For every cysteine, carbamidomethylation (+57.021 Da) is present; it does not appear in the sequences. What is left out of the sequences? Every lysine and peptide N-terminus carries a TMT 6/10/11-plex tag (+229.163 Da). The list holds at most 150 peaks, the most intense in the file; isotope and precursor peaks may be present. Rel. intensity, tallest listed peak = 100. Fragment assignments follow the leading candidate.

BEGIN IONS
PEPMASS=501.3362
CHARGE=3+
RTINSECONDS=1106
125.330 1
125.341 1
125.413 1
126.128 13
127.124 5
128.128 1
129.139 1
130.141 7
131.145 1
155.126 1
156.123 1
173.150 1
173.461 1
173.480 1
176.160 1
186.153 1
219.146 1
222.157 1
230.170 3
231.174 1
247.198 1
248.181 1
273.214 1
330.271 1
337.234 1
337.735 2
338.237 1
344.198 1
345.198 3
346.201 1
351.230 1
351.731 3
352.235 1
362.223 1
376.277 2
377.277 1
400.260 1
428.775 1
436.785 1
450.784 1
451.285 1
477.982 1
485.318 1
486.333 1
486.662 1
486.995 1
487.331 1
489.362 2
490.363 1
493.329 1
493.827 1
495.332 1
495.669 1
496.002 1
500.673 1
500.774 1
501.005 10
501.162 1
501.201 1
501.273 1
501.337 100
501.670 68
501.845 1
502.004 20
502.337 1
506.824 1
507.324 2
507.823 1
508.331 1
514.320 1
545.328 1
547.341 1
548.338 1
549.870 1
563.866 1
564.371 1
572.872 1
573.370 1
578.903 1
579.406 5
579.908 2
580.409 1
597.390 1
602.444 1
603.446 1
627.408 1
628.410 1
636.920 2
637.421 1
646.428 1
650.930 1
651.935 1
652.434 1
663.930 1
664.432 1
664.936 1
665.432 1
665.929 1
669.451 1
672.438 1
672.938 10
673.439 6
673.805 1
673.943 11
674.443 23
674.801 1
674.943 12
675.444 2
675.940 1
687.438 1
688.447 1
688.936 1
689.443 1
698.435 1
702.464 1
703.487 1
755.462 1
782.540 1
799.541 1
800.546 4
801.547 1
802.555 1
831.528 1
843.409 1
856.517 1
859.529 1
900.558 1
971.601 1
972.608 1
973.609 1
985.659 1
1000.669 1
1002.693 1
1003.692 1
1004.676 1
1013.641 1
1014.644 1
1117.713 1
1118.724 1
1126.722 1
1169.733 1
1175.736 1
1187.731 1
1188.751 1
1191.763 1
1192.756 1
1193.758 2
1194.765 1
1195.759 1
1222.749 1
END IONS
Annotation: y1 +K = 376.28 | y2 +I = 489.36 | y3 +L = 602.44 | y4 +T = 703.49 | y5 +P = 800.55 | y6++ +K = 579.41 | b1 +D = 345.20 | b2++ +K = 351.73 | b3++ +P = 400.26 | b4 +T = 900.56 | b4++ = 450.78 | b5 +L = 1013.64 | b5++ = 507.32 | b6 +I = 1126.72 | b6++ = 563.87 | y5-H2O = 782.54 | precursor-H2O+++ = 495.33 | precursor+++ = 501.34 | int(KPTL) = 669.45 | tag ion = 230.17 | tag reporter = 126.13 | tag reporter = 127.12 | tag reporter = 128.13 | tag reporter = 129.14 | tag reporter = 130.14 | tag reporter = 131.15 | tag ion 13C = 231.17 | b1 13C = 346.20 | b2++ 13C = 352.24 | y1 13C = 377.28 | b4++ 13C = 451.29 | y2 13C = 490.36 | precursor-H2O+++ 13C = 495.67 | precursor-H2O+++ 13C2 = 496.00 | precursor+++ 13C = 501.67 | precursor+++ 13C2 = 502.00 | precursor+++ 13C3 = 502.34 | b5++ 13C = 507.82 | b6++ 13C = 564.37 | y6++ 13C = 579.91 | y6++ 13C2 = 580.41 | y3 13C = 603.45 | y5 13C = 801.55 | y5 13C2 = 802.56 | b5 13C = 1014.64
Potential peptides:
- DKPTLIK	secure, 99%
Elemental formula: C61[13C]12H127N12[15N]3O17
Calculated monoisotopic mass: 1500.9848 Da
Precursor error: +1.3 ppm
Intensity explained: 68%
Species: Chlamydomonas reinhardtii
Observed mass: 1500.987 Da
Order not fixed by the main ion series: none

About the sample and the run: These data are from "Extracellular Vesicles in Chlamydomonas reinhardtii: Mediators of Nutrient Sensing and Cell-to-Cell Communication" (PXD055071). Sample organism: Chlamydomonas reinhardtii. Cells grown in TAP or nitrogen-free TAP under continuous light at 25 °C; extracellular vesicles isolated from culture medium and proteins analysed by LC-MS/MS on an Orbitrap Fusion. The sample: material: extracellular vesicles from culture medium. Protein digestion was performed with trypsin. Mass spectrometer: Orbitrap Fusion. Fragmentation method: HCD.